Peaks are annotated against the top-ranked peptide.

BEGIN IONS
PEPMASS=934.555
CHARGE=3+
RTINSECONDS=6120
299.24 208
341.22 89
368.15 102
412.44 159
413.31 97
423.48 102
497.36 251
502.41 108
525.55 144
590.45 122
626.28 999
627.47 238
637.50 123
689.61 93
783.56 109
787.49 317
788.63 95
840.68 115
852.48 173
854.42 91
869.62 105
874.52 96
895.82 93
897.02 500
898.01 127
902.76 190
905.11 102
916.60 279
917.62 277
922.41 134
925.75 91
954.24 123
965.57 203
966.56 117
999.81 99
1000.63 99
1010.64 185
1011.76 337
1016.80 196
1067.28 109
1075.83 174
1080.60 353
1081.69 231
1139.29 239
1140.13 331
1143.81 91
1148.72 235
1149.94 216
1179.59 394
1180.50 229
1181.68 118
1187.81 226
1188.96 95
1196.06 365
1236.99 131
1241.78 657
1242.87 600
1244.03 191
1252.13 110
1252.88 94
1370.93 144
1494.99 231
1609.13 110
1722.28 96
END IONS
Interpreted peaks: y14++ (783.56) | y17++ (954.24) | y20++ (1139.29) | y21++ (1196.06) | y22++ (1252.13) | b3+ (299.24) | b4+ (412.44) | b18++ (1016.80) | y3-H2O+ (341.22) | y8-NH3+ (854.42) | y16++ or y24+++ (897.02) | b9+ or y18++ (1010.64)
Candidate sequences:
  LANILKEIDILPDRLVNTPSVQLVK (0.90)
Matched intensity: 18%
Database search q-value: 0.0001
Protein match: [Pyruvate dehydrogenase (acetyl-transferring)] kinase isozyme 4, mitochondrial (Pdk4, O70571)

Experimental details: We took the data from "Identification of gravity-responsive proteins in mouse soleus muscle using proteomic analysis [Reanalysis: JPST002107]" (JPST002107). Source species: Mus musculus. Sample conditions: strain: C57BL/6J; material: soleus muscle; treatment: spaceflight. Digest: trypsin. Instrument for these spectra: LTQ Orbitrap Elite. The fragment scans are low resolution (about ±0.5 m/z).